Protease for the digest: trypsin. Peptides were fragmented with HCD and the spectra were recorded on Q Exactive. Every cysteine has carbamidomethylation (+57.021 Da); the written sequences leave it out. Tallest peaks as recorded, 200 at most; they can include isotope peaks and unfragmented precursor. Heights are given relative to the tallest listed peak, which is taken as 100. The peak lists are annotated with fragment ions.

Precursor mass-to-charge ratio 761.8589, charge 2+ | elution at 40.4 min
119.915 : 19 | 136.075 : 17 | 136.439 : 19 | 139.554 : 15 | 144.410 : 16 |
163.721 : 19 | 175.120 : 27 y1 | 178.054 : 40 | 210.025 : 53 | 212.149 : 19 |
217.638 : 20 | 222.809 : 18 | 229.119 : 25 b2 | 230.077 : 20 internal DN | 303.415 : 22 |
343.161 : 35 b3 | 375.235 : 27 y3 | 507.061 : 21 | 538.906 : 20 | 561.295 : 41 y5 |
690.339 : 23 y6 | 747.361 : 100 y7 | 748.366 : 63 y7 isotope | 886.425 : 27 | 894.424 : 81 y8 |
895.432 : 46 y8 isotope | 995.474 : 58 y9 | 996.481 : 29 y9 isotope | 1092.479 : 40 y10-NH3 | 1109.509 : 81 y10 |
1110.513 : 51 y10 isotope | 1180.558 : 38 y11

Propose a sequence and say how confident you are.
{"LDNANTFGEGESLR": "99%"}

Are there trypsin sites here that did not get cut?
None present.

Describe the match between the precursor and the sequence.
Error -1.8 ppm vs. calculated m/z 761.8603.

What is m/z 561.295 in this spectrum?
Assignment for m/z 561.295: y5, i.e. the last 5 residues (GESLR), charge 1+.